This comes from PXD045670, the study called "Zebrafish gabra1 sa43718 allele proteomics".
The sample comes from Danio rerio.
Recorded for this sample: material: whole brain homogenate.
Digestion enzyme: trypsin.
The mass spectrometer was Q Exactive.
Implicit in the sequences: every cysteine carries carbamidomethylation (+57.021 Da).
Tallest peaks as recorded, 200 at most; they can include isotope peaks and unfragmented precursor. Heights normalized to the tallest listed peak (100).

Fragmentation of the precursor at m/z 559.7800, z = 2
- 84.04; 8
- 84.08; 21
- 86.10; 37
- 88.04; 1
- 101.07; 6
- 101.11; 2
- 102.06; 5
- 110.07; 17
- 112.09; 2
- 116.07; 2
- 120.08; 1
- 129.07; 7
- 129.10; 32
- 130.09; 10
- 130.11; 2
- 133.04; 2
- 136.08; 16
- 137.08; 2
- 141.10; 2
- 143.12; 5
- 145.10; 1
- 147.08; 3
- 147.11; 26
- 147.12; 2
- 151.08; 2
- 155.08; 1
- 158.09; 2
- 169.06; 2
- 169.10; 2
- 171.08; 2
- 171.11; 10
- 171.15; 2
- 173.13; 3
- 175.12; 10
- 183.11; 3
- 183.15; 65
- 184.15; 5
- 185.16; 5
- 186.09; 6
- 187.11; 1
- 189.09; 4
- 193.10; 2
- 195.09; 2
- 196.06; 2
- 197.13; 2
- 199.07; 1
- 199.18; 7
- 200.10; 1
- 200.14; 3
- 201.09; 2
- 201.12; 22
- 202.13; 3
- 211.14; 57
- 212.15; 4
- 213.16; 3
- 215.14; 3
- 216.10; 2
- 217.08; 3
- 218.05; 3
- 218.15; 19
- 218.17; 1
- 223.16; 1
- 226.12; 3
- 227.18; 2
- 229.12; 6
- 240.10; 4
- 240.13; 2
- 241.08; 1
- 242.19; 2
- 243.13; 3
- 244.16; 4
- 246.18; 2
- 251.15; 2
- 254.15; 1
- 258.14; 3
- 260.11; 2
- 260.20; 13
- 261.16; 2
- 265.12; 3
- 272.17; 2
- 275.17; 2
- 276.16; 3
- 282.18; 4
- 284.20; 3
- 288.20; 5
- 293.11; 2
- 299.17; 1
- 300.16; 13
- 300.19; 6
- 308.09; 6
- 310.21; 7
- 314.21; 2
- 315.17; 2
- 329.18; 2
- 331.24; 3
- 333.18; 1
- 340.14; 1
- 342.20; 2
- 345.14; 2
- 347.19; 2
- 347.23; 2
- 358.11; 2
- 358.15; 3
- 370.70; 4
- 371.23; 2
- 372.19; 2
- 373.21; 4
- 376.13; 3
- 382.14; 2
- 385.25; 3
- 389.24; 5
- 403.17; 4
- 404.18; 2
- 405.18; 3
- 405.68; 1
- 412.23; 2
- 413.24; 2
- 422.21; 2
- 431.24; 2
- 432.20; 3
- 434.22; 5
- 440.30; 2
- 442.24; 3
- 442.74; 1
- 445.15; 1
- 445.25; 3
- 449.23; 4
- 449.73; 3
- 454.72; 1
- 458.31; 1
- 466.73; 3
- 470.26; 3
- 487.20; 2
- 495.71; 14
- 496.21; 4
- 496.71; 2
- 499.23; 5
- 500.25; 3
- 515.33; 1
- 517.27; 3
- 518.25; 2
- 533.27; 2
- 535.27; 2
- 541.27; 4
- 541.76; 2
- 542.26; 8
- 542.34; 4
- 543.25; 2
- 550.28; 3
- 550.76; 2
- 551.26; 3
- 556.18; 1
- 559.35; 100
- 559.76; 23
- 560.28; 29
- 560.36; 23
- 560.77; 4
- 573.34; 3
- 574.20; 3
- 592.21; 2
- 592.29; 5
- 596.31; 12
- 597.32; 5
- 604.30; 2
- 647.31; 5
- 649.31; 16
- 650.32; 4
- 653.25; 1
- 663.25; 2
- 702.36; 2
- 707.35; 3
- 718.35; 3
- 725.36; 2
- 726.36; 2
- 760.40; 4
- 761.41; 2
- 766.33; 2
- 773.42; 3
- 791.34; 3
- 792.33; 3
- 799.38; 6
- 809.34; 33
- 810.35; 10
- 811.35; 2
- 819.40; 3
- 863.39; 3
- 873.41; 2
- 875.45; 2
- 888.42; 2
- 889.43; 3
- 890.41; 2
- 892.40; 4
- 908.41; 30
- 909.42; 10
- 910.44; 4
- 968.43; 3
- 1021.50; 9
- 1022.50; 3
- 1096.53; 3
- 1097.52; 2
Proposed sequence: PLVCGGTSEAK - high, 99%
Chemical formula: C46H79N13O17S
Calculated mass: 1117.5438 Da
Precursor mass error: +1.5 ppm
Share of listed intensity explained: 43%
Bonds covered: 10 of 10
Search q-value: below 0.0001
Taxon: Danio rerio
Precursor neutral mass: 1117.545 Da
Stretches of unproven order: none
Fragment assignments: 147.11 y(1), 218.15 y(2), 347.19 y(3), 434.22 y(4), 535.27 y(5), 592.29 y(6), 649.31 y(7), 809.34 y(8), 405.18 y(8)^2+, 908.41 y(9), 1021.50 y(10), 211.14 b(2), 310.21 b(3), 129.10 y(1)-18, 130.09 y(1)-17, 200.14 y(2)-18, 201.12 y(2)-17, 329.18 y(3)-18, 517.27 y(5)-18, 890.41 y(9)-18, 183.15 a(2), 171.08 internal-TS-18, 185.16 internal-LV-28, 189.09 internal-TS, 199.07 internal-SE-18, 201.09 internal-EA, 213.16 internal-LV, 216.10 internal-GGT, 217.08 internal-SE, 260.11 internal-VC, 376.13 internal-CGGT, 84.04 imm(E-18), 84.08 imm(K-17), 86.10 imm(L/I), 101.11 imm(K), 102.06 imm(E), 133.04 imm(C(cam)), 130.11 y(1)-18 isotope, 184.15 a(2) isotope, 202.13 y(2)-17 isotope, 212.15 b(2) isotope, 405.68 y(8)^2+ isotope, 650.32 y(7) isotope, 810.35 y(8) isotope, 811.35 y(8) 2nd isotope, 909.42 y(9) isotope, 1022.50 y(10) isotope